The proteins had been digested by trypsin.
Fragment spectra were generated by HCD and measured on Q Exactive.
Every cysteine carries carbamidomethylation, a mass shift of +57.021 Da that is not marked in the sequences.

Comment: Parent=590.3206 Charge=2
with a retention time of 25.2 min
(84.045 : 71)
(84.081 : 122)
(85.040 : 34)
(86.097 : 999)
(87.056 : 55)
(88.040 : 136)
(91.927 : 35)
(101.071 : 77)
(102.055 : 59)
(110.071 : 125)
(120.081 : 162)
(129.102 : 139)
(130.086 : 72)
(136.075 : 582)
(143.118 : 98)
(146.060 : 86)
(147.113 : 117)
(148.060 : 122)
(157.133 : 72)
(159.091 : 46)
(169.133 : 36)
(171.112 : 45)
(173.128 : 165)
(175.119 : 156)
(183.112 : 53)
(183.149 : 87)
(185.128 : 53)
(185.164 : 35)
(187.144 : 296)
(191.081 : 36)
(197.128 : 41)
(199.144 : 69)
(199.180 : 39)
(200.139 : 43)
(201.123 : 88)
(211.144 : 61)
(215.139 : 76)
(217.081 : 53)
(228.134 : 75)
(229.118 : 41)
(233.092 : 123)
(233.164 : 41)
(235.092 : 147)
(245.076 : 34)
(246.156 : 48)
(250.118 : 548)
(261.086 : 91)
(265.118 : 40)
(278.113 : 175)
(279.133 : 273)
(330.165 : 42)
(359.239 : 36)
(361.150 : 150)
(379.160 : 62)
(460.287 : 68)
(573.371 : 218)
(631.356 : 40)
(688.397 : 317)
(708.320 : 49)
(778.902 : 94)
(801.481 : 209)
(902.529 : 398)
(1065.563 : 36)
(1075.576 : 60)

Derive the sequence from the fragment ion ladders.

The precursor ion (m/z 590.3206, charge 2+) has a neutral mass of 1178.627 Da.

y ladder from the C-terminus, baseline water + proton = 19.018:
y1 175.119: +156.101 = R
y2 246.156: +71.037 = A
y3 359.239: +113.083 = L/I
y4 460.287: +101.048 = T
y5 573.371: +113.084 = L/I
y6 688.397: +115.026 = D
y7 801.481: +113.084 = L/I
y8 902.529: +101.048 = T
Subtract the last y ion from the whole peptide (MH+): 277.10 = a gap that may be N + Y (this step gives no order)

Take a proton (1.007) as the start and read the b series from the N-terminus:
b2 278.113: +277.106 = a gap that may be N + Y (this step gives no order)
b3 379.160: +101.047 = T

Combined: [gap 277.106]TLDLTLAR. These steps give only the mass of each gap. Each L may be isoleucine.

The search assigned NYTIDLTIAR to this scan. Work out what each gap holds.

277.106: NY, 277.106 by calculation
Calculated mass 1178.630 Da; observed 1178.627 Da.

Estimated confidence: 99%
Fragment ions: {"175.119": "y1", "246.156": "y2", "359.239": "y3", "460.287": "y4", "573.371": "y5", "688.397": "y6", "801.481": "y7", "902.529": "y8", "278.113": "b2", "379.160": "b3", "261.086": "b2-NH3", "361.150": "b3-H2O", "87.056": "a1", "250.118": "a2", "157.133": "internal IA-CO", "185.128": "internal IA", "187.144": "internal TI-CO", "197.128": "internal TI-H2O", "201.123": "internal ID-CO", "215.139": "internal TI", "229.118": "internal ID", "265.118": "internal YT", "330.165": "internal TID", "86.097": "Imm-L/I", "88.040": "Imm-D", "136.075": "Imm-Y"}